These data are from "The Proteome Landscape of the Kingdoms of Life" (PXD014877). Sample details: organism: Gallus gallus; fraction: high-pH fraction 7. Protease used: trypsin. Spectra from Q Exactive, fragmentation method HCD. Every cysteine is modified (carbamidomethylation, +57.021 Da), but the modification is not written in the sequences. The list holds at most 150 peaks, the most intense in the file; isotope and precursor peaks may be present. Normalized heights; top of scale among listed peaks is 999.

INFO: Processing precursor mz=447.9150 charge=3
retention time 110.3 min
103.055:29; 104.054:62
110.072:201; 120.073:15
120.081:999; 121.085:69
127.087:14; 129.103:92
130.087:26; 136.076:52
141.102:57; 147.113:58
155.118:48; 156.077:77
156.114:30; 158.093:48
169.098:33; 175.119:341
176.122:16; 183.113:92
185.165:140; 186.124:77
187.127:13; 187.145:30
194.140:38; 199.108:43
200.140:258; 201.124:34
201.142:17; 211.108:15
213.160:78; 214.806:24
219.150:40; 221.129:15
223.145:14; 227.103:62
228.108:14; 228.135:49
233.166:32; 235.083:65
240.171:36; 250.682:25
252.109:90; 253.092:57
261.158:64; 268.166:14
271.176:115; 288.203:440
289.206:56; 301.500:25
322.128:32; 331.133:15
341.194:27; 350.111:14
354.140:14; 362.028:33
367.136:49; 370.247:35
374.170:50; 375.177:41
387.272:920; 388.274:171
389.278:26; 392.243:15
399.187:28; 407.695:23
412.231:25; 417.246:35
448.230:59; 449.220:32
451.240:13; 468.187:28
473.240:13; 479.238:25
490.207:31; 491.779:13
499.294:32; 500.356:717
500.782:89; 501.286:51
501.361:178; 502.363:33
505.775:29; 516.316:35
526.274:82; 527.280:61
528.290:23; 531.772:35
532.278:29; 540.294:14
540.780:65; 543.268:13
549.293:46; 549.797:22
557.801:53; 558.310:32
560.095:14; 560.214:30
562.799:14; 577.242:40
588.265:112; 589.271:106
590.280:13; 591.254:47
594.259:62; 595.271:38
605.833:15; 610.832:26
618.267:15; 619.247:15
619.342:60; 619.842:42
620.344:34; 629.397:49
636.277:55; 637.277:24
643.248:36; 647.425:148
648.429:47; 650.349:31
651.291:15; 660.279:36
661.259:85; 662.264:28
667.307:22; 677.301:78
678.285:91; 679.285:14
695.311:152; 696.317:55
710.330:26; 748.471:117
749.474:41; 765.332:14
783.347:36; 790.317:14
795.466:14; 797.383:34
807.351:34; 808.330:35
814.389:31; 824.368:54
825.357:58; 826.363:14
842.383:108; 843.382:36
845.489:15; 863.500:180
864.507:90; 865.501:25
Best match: NLNHDTFLVIR (0.99)
Modifications: none
Matched intensity: 68%
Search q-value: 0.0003
Order not fixed by the main ion series: N1-L2
Fragment ions:
175.12	y1
288.20	y2
387.27	y3
194.14	y3++
500.36	y4
250.68	y4++
647.43	y5
748.47	y6
863.50	y7
500.78	y8++
557.80	y9++
228.14	b2
479.24	b4
594.26	b5
695.31	b6
842.38	b7
158.09	y1-NH3
271.18	y2-NH3
370.25	y3-NH3
845.49	y7-H2O
491.78	y8-H2O++
549.29	y9-NH3++
605.83	y10-NH3++
211.11	b2-NH3
577.24	b5-NH3
677.30	b6-H2O
678.29	b6-NH3
824.37	b7-H2O
825.36	b7-NH3
200.14	a2
451.24	a4
814.39	a7
185.17	internal-LV-CO
213.16	internal-LV
233.17	internal-FL-CO
252.11	internal-NH
253.09	internal-HD
261.16	internal-FL
354.14	internal-HDT
367.14	internal-NHD
468.19	internal-NHDT
110.07	imm(H)
120.08	imm(F)
121.09	imm(F) isotope
176.12	y1 isotope
201.14	a2 isotope
289.21	y2 isotope
388.27	y3 isotope
389.28	y3 2nd isotope
501.29	y8++ isotope
501.36	y4 isotope
502.36	y4 2nd isotope
549.80	y9-NH3++ isotope
648.43	y5 isotope
679.29	b6-NH3 isotope
696.32	b6 isotope
749.47	y6 isotope
826.36	b7-NH3 isotope
843.38	b7 isotope
864.51	y7 isotope